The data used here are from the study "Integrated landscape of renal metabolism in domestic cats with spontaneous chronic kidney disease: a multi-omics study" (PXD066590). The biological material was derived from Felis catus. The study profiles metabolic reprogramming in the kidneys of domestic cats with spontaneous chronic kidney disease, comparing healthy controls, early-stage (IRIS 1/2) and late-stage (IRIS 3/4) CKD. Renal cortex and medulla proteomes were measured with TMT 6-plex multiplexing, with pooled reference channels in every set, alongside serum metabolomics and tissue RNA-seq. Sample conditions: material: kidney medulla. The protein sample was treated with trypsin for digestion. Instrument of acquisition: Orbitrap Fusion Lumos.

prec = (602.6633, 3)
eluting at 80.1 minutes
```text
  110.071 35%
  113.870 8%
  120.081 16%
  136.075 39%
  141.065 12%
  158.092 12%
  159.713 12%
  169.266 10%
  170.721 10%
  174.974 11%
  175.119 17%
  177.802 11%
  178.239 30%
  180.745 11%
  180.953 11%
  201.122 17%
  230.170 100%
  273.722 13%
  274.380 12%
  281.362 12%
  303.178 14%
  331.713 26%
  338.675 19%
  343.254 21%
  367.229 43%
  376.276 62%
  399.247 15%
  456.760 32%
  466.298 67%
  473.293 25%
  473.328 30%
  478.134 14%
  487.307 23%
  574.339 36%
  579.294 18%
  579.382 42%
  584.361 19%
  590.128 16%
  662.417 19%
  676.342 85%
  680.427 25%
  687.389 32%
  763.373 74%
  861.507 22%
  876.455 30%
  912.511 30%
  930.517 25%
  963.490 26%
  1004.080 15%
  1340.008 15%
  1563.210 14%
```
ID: [TMT6plex]-HVITYSLSPFEQR
Confidence in the match: confident, 99%
Protein match: Cytochrome b-c1 complex subunit 8 (UQCRQ, A0ABI7XWJ0); Residues: 22-34; Order not shown by the fragments: F10-E11
Fragment assignments:
```text
  110.071 35% (immonium H)
  113.870 8% (none)
  120.081 16% (immonium F)
  136.075 39% (immonium Y)
  141.065 12% (none)
  158.092 12% (y1-NH3)
  159.713 12% (none)
  169.266 10% (none)
  170.721 10% (none)
  174.974 11% (none)
  175.119 17% (y1)
  177.802 11% (none)
  178.239 30% (none)
  180.745 11% (none)
  180.953 11% (none)
  201.122 17% (internal SL)
  230.170 100% (cleaved tag)
  273.722 13% (none)
  274.380 12% (none)
  281.362 12% (none)
  303.178 14% (y2)
  331.713 26% (b4-H2O++)
  338.675 19% (y5++)
  343.254 21% (none)
  367.229 43% (b1)
  376.276 62% (none)
  399.247 15% (none)
  456.760 32% (b6-H2O++)
  466.298 67% (b2)
  473.293 25% (none)
  473.328 30% (none)
  478.134 14% (none)
  487.307 23% (none)
  574.339 36% (none)
  579.294 18% (y4)
  579.382 42% (b3)
  584.361 19% (none)
  590.128 16% (none)
  662.417 19% (b4-H2O)
  676.342 85% (y5)
  680.427 25% (b4)
  687.389 32% (none)
  763.373 74% (y6)
  861.507 22% (none)
  876.455 30% (y7)
  912.511 30% (b6-H2O)
  930.517 25% (b6)
  963.490 26% (y8)
  1004.080 15% (none)
  1340.008 15% (none)
  1563.210 14% (none)
```